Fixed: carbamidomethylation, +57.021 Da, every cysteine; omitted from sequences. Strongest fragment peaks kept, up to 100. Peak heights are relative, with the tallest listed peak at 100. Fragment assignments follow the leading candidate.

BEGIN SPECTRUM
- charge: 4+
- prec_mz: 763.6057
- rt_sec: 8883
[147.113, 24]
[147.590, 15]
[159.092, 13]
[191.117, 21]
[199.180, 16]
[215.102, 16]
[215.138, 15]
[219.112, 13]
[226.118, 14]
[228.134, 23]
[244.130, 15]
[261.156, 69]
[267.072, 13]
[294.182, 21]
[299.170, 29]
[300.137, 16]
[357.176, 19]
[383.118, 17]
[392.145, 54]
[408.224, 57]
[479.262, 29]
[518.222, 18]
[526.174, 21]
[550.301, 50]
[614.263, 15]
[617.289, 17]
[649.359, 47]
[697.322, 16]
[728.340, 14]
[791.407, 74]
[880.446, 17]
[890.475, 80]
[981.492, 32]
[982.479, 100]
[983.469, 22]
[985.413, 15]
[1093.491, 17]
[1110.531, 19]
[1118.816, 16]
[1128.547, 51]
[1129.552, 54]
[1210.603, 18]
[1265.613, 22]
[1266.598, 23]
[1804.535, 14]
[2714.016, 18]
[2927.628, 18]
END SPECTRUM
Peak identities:
- 147.113: y1 +K
- 261.156: y2 +N
- 408.224: y3 +F
- 479.262: y4 +A
- 550.301: y5 +A
- 649.359: y6 +V
- 982.479: y9 +SMD
- 1110.531: y10 +Q
- 617.289: b6
- 244.130: y2-17
- 1093.491: y10-17
- 1265.613: y22-18(2+)
- 728.340: b7-18
- 357.176: internal DVAA
- 392.145: internal FED
First choice: VGTDMLEEQITAFEDYVQSMDVAAFNK (confidence 0.90)
Mods: none | Molecular formula: C133H203N31O47S2 | Calculated monoisotopic mass: 3050.3889 Da | Precursor mass error: +1.6 ppm | Explained intensity: 42% | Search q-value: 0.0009 | From protein: Elongation factor 1-beta (EEF1B2, P24534) | Organism: Homo sapiens | Order not fixed by the main ion series: V1-L6, E7-V17, S19-D21

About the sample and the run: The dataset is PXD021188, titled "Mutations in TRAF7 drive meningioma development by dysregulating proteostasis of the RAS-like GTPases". The sample material stems from Homo sapiens. Experimental condition: material: primary meningeal cells; extract: tryptic digest, total proteome. The peptides result from digestion with trypsin. Source instrument: Q Exactive HF.